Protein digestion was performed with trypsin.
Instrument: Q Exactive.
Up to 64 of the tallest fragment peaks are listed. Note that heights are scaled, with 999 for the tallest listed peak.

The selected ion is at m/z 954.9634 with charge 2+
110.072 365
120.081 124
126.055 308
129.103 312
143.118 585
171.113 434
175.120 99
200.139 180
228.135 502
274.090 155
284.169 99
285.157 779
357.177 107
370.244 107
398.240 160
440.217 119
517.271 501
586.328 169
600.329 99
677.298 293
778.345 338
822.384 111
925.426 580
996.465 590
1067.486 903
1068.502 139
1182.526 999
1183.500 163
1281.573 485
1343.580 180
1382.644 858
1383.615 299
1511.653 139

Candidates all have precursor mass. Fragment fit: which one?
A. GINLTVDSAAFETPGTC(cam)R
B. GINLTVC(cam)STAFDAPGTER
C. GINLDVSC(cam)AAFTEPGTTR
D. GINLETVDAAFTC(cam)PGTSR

The answer is D.

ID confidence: confident
Fragment matches: immonium F 120.081; a(2) 143.118; b(2) 171.113; y(1) 175.120; internal-IN-CO 200.139; internal-IN 228.135; b(3) 285.157; internal-NLE 357.177; a(4) 370.244; b(4) 398.240; y(5) 517.271; y(6) 677.298; y(7) 778.345; y(8) 925.426; y(9) 996.465; y(10) 1067.486; y(11) 1182.526; y(12) 1281.573; y(13) 1382.644; y(14) 1511.653